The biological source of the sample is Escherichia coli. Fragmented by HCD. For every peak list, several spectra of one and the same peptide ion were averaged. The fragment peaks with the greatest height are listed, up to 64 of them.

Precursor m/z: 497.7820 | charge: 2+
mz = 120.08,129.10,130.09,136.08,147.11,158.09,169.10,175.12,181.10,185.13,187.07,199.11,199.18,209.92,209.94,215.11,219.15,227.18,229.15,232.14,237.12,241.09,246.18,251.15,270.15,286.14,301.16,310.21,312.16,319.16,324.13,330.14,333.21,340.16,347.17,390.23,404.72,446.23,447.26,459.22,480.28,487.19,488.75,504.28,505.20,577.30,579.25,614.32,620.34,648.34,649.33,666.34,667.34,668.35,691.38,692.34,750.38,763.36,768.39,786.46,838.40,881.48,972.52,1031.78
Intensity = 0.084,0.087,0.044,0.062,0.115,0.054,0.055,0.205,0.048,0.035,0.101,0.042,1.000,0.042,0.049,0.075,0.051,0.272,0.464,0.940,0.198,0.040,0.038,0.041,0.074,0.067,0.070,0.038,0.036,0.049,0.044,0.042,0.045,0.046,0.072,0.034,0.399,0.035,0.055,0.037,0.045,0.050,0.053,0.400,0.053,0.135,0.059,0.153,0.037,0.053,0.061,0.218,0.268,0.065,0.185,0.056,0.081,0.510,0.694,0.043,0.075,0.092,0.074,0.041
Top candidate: LITYGGGSVK 99%
Explained intensity: 45%
Protein: NADPH-dependent aldehyde reductase YqhD (yqhD, Q46856)
Order taken from the database: none
Fragment annotation: y1-H2O = 129.10, y1-NH3 = 130.09, imm(Y) = 136.08, y1 = 147.11, a2 = 199.18, b2 = 227.18, y2-NH3 = 229.15, y2 = 246.18, b3-H2O = 310.21, y3 = 333.21, y4 = 390.23, y5 = 447.26, y6 = 504.28, y7-H2O = 649.33, y7 = 667.34, y7 iso1 = 668.35, y8-H2O = 750.38, y8 = 768.39, y9 = 881.48